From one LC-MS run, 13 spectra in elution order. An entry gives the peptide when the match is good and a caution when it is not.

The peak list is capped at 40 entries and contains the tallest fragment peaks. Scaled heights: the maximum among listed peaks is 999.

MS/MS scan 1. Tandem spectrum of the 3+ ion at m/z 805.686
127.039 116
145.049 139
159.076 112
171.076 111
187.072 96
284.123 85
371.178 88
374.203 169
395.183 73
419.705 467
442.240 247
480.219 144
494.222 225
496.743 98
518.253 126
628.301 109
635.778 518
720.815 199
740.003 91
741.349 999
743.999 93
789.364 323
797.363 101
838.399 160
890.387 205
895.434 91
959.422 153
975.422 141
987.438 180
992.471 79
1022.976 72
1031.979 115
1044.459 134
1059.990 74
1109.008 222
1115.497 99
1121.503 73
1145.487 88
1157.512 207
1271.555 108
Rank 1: GEP[+15.9949]GPQGHAGAP[+15.9949]GP[+15.9949]P[+15.9949]GPP[+15.9949]GSDGSP[+15.9949]GGK [doubtful]; GEPGP[+15.9949]QGHAGAP[+15.9949]GP[+15.9949]P[+15.9949]GPP[+15.9949]GSDGSP[+15.9949]GGK [doubtful]
Assigned peaks, assuming the first: 159.076 a(2) | 187.072 b(2) | 284.123 int P[+15.9949]GP[+15.9949] | 374.203 y(4) | 494.222 y(11)²⁺ | 518.253 y(6) | 635.778 y(14)²⁺ | 720.815 y(16)²⁺ | 890.387 y(10) | 975.422 b(11) | 987.438 y(11) | 1044.459 y(12) | 1145.487 b(13) | 1157.512 y(13)

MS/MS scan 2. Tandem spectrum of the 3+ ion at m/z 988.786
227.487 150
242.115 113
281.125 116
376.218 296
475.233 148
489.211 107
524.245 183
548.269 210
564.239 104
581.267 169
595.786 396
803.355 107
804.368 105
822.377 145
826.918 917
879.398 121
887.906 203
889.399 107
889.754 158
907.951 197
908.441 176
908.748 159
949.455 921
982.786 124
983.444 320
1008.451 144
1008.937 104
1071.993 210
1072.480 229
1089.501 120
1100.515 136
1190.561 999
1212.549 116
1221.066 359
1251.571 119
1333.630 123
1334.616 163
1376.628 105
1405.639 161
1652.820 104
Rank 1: GPSGPQGPSGPPGPKGNSGEPGAPGS[+79.9663]KGDTGAK [tentative]; GPSGPQGPSGPPGPKGNS[+79.9663]GEPGAPGSKGDTGAK [doubtful]
Assigned peaks, assuming the first: 242.115 b(3) | 281.125 b(4)-H2O | 376.218 y(4) | 524.245 b(6) | 548.269 y(6) | 564.239 b(7)-NH3 | 581.267 b(7) | 804.368 b(10)-H2O | 822.377 b(10) | 889.399 y(19)-NH3²⁺ | 982.786 prec-H2O³⁺ | 1071.993 y(23)²⁺ | 1100.515 y(24)²⁺ | 1212.549 y(27)-NH3²⁺ | 1221.066 y(27)²⁺ | 1333.630 y(29)²⁺ | 1405.639 y(31)²⁺

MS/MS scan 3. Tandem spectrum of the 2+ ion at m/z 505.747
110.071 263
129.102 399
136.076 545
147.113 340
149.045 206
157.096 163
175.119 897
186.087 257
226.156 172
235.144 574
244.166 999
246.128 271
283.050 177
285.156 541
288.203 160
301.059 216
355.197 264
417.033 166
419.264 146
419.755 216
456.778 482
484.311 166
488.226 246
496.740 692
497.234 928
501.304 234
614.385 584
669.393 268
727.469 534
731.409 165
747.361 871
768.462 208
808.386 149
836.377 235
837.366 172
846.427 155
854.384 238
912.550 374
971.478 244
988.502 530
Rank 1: unknown

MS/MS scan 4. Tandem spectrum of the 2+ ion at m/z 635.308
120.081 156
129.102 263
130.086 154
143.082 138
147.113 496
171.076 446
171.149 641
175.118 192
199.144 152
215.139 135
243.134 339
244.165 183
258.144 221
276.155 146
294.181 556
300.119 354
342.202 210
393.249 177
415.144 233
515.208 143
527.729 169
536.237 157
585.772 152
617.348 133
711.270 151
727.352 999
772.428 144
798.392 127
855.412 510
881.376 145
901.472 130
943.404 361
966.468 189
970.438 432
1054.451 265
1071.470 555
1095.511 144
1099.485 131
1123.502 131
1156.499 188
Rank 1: VVQC[+57.0215]SDLGLEK + a sodium ion in place of a proton (+21.982 Da) (site open) [fairly confident]
Protein: Decorin (DCN, P21793)
Protein positions: 65-75
Protein's organism: Bos taurus
Assigned peaks: 129.102 y(1)-H2O | 130.086 y(1)-NH3 | 147.113 y(1) | 171.149 a(2) | 199.144 b(2) | 258.144 y(2)-H2O | 276.155 y(2) | 527.729 y(9)-NH3²⁺ | 536.237 y(9)²⁺ | 585.772 y(10)²⁺ | 711.270 b(6) | 881.376 b(8) | 943.404 y(8) | 1054.451 y(9)-NH3 | 1071.470 y(9) | 1095.511 a(10) | 1123.502 b(10)

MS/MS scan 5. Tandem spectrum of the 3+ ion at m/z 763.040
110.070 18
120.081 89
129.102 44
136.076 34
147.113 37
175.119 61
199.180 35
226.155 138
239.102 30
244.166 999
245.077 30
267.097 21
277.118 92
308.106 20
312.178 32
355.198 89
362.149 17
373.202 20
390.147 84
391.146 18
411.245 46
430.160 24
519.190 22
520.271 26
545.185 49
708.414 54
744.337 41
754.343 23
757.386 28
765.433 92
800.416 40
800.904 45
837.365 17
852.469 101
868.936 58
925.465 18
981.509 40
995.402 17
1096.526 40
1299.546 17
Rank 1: FC[+57.0215]QLHSSGARPPAPAMPGFTR picked at isotope +2 [leaning]
Assigned peaks: 110.070 Imm-H | 120.081 Imm-F | 175.119 y(1) | 308.106 b(2) | 868.936 y(17)²⁺

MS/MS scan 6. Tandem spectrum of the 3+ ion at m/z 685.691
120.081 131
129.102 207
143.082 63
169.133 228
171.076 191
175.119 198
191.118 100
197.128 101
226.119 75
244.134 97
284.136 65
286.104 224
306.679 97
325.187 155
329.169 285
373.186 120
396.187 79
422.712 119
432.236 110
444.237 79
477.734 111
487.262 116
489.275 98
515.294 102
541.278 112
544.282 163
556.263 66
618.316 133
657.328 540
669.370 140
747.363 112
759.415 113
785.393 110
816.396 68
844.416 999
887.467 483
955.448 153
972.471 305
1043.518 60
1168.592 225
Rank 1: AFKPAPFQPVQPEESQVR [confident]
PTMs: none
Formula: C94H143N25O27
Intensity explained: 63%
Protein: Alpha-2-macroglobulin like 1 (A2ML1, F1MB32)
Protein positions: 717-734
Protein's organism: Bos taurus
Residues the ladder does not order: A1-A5, P9-V10, S15-V17
Assigned peaks: 120.081 Imm-F | 169.133 int PV-CO | 175.119 y(1) | 191.118 a(2) | 197.128 int PV | 226.119 int QP | 306.679 b(6)²⁺ | 325.187 int QPV | 373.186 int PFQ | 422.712 y(7)²⁺ | 444.237 b(8)²⁺ | 477.734 y(8)-H2O²⁺ | 489.275 y(4) | 515.294 b(5) | 541.278 int PAPFQ | 618.316 y(5) | 747.363 y(6) | 759.415 b(7) | 844.416 y(7) | 887.467 b(8) | 955.448 y(8)-NH3 | 972.471 y(8) | 1168.592 y(10)

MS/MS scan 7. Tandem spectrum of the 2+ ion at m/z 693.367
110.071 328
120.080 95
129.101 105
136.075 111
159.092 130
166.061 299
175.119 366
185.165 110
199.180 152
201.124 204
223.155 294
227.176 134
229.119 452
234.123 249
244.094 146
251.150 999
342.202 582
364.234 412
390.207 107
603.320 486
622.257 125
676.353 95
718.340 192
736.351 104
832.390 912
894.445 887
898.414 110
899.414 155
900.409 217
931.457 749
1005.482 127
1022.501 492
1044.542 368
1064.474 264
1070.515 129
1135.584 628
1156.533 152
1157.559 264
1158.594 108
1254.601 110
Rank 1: LHLQPFYNPTR [fairly confident]
PTMs: none
Formula: C65H96N18O16
Intensity explained: 40%
Protein: Alpha-2-macroglobulin like 1 (A2ML1, F1MB32)
Protein positions: 441-451
Protein's organism: Bos taurus
Residues the ladder does not order: L1-H2, P5-T10
Assigned peaks: 110.071 Imm-H | 120.080 Imm-F | 136.075 Imm-Y | 175.119 y(1) | 223.155 a(2) | 251.150 b(2) | 364.234 b(3) | 894.445 y(7) | 1005.482 y(8)-NH3 | 1022.501 y(8) | 1135.584 y(9)

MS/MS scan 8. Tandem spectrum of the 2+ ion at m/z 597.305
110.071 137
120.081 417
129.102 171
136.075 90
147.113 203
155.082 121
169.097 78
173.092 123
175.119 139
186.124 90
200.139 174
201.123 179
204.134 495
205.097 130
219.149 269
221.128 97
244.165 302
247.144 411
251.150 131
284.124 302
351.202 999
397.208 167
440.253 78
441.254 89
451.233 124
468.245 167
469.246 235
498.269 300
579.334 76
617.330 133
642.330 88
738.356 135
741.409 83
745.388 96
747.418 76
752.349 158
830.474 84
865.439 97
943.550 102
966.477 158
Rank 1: RNGIFSADAGGK picked at isotope +1 [leaning]
Assigned peaks: 120.081 Imm-F | 129.102 y(1)-H2O | 147.113 y(1) | 186.124 y(2)-H2O | 204.134 y(2) | 441.254 b(4) | 752.349 y(8) | 865.439 y(9)

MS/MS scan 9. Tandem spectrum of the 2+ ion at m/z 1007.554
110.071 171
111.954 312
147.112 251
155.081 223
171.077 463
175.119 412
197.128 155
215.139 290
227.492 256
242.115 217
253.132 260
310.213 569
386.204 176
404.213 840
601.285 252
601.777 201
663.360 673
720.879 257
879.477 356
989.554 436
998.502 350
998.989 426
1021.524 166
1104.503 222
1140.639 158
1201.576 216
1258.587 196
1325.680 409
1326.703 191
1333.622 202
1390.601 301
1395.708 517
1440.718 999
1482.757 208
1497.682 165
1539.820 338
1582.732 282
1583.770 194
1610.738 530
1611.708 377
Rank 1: LTLFVN[+0.9840]GQPRPLESSQVK [tentative]; LTLFVNGQ[+0.9840]PRPLESSQVK [doubtful]
Assigned peaks, assuming the first: 147.112 y(1) | 197.128 b(2)-H2O | 215.139 b(2) | 310.213 b(3)-H2O | 663.360 y(12)²⁺ | 720.879 y(13)²⁺ | 1140.639 y(10) | 1440.718 y(13) | 1539.820 y(14)

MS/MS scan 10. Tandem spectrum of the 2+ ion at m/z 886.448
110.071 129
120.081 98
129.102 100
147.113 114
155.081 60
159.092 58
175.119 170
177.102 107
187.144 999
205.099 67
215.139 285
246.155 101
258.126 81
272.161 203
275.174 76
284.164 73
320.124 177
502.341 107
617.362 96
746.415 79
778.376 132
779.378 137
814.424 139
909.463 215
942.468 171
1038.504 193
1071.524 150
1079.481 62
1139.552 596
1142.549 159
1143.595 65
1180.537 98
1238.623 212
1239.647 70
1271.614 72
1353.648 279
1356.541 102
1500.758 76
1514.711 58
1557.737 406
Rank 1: TIGFDVTEYEDNLKK [leaning]
Assigned peaks: 120.081 Imm-F | 129.102 y(1)-H2O | 147.113 y(1) | 187.144 a(2) | 215.139 b(2) | 272.161 b(3) | 320.124 int GFD | 502.341 y(4) | 617.362 y(5) | 746.415 y(6) | 779.378 y(13)²⁺ | 909.463 y(7) | 1038.504 y(8) | 1139.552 y(9) | 1238.623 y(10) | 1353.648 y(11) | 1557.737 y(13)

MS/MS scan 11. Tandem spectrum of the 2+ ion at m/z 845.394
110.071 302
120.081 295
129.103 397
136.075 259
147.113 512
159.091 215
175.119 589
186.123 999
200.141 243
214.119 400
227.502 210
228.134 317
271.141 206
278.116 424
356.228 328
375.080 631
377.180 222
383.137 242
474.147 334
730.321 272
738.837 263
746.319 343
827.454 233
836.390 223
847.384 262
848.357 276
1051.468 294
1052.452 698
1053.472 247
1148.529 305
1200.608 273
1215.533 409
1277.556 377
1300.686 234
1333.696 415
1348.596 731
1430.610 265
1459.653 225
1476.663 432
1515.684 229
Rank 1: NVQAEEMVEFSSGLK + a sodium ion in place of a proton (+21.982 Da) (site open) [fairly confident]
Protein: ATP synthase F(1) complex subunit alpha, mitochondrial (ATP5F1A, P19483)
Protein positions: 89-103
Protein's organism: Bos taurus
Assigned peaks: 120.081 Imm-F | 129.103 y(1)-H2O | 147.113 y(1) | 186.123 a(2) | 200.141 int VQ-CO | 214.119 b(2) | 228.134 int VQ | 730.321 y(13)-NH3²⁺ | 738.837 y(13)²⁺ | 836.390 prec-H2O²⁺ | 1148.529 y(10) | 1277.556 y(11) | 1348.596 y(12) | 1459.653 y(13)-NH3 | 1476.663 y(13)

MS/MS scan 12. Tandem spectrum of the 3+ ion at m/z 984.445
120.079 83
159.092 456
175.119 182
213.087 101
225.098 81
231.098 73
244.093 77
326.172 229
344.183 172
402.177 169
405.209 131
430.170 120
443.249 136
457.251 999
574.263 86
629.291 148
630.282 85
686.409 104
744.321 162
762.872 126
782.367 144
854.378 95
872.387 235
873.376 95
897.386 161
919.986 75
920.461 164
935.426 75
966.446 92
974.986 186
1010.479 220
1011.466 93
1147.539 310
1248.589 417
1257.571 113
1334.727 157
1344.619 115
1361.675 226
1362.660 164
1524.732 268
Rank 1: DAGWPETTEAGSVFSASGSQLQDGDPGQR picked at isotope +1 [fairly confident]
PTMs: none
Formula: C123H184N36O49
Intensity explained: 43%
Protein: Tankyrase 1 binding protein 1 (TNKS1BP1, A0A3Q1N4H7)
Protein positions: 1112-1140
Protein's organism: Bos taurus
Residues the ladder does not order: D1-G3, P5-A16, G18-L21, G24-D25, P26-Q28
Assigned peaks: 120.079 Imm-F | 159.092 Imm-W | 175.119 y(1) | 244.093 b(3) | 402.177 a(4) | 405.209 int VFSA | 430.170 b(4) | 457.251 y(4) | 629.291 y(6) | 744.321 y(7) | 854.378 y(8)-H2O | 872.387 y(8) | 1257.571 y(12) | 1344.619 y(13)

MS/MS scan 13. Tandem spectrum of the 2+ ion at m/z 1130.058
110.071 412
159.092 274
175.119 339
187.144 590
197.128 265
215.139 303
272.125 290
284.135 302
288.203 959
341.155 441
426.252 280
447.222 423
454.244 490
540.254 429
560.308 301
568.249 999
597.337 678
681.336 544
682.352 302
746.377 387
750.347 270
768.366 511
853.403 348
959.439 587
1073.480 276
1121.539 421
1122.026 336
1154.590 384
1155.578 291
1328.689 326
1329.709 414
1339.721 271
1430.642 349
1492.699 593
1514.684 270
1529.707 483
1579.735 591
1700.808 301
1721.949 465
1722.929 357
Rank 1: LQWMGGGTFTGEALQYTRSR [doubtful]; EAALTSEEVGADLEQVEVLQ[+0.9840]K [doubtful]; EAALTSEEVGADLEQ[+0.9840]VEVLQK [doubtful]
Assigned peaks, assuming the first: 159.092 Imm-W | 175.119 y(1) | 682.352 y(5) | 1121.539 prec-NH3²⁺ | 1700.808 y(16)

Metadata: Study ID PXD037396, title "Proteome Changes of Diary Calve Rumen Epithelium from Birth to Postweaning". Taxonomy: Bos taurus. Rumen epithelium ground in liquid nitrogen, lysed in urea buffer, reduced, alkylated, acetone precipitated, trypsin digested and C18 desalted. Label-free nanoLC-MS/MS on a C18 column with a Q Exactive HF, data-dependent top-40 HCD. Protease used: trypsin. Acquisition details: instrument Q Exactive HF, fragmentation HCD.